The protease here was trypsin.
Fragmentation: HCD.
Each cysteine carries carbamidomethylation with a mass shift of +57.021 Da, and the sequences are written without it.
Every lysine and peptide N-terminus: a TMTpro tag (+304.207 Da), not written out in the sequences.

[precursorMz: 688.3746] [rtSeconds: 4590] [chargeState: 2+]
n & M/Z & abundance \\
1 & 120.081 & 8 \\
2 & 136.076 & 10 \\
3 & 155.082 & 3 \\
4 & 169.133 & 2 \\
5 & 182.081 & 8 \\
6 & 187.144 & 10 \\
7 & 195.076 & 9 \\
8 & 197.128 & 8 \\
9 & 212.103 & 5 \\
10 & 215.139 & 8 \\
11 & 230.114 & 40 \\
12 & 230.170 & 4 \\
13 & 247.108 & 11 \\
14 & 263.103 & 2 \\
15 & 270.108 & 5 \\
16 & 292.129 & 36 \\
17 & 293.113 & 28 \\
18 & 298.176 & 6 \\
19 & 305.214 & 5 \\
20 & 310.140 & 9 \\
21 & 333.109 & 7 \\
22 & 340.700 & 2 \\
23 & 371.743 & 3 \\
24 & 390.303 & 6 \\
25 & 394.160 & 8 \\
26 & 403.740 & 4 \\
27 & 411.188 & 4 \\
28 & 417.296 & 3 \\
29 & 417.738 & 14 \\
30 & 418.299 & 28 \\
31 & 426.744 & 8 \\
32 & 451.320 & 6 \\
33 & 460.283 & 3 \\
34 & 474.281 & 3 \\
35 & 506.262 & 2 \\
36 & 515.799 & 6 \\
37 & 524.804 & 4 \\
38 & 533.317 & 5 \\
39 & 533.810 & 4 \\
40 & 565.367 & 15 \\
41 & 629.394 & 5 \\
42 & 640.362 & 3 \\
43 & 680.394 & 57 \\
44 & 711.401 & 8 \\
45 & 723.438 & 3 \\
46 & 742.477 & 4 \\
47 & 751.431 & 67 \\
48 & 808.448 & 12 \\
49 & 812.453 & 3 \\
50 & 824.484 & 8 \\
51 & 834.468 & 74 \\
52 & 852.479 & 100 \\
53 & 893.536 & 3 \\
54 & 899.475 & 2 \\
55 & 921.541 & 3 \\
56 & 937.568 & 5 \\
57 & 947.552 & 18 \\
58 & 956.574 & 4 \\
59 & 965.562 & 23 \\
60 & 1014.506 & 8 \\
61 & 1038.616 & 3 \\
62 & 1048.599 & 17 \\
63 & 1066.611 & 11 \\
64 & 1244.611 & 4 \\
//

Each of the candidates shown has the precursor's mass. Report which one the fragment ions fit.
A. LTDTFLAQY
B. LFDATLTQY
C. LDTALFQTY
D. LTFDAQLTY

B
The b and y ion matches total 4 for A, 10 for B, 5 for C and 3 for D.

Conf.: 0.99
Fragment assignments:
b5 852.479
b5-H2O 834.468
b4 751.431
b3 680.394
int TQ 230.114
y2-H2O 292.129
y2-NH3 293.113
b1 418.299
b6 965.562
b6-H2O 947.552
b7-H2O 1048.599
b2 565.367
b7 1066.611
int TL-CO 187.144
immonium Y 136.076
y2 310.140
immonium F 120.081
a5 824.484
y1 182.081
y3-NH3 394.160
int TL 215.139
int TL-H2O 197.128
a1 390.303
a6 937.568
int TQ-H2O 212.103
whole tag 305.214
y3 411.188
a4 723.438
a7 1038.616
y4-H2O 506.262
int FD 263.103